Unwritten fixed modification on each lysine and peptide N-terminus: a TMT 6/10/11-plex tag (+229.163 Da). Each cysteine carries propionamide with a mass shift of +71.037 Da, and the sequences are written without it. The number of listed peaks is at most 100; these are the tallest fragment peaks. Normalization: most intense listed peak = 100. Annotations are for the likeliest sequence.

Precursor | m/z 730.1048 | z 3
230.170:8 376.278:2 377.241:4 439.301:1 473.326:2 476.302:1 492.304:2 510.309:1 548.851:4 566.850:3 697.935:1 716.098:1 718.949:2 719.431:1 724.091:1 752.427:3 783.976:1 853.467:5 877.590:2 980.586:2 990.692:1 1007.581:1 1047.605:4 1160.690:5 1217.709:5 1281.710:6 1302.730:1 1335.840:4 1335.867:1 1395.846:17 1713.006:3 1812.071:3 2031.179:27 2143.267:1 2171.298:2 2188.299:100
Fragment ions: 376.278: y1; 877.590: y4; 439.301: y4^2+; 1335.840: y8; 718.949: y9^2+; 1713.006: y11; 1812.071: y12; 377.241: b1; 476.302: b2; 752.427: b4; 853.467: b5; 2188.299: p; 230.170: tag ion
Matches:
1. FVFETPFTLSGKK (fairly confident)
Mods: only the fixed ones
Formula: C97[13C]12H169N18[15N]3O25
Theoretical neutral mass: 2187.2912 Da
Error: +0.6 ppm
Matched intensity: 61%
Cleavages seen: 6 of 12
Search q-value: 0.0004
Species: Mus musculus
Neutral mass: 2187.293 Da
Residues the ladder does not order: F3-E4, P6-L9, S10-K12

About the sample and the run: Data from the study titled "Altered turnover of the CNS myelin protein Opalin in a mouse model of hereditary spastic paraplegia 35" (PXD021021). Taxon: Mus musculus. Sample details: material: brain myelin; mixed conditions: wild type and FA2H knockout at 6, 13 and 17 months. Protease for the digest: trypsin. Analysis was carried out on LTQ Orbitrap Velos. Fragments with a clear isotope pattern were recalculated as singly charged ions.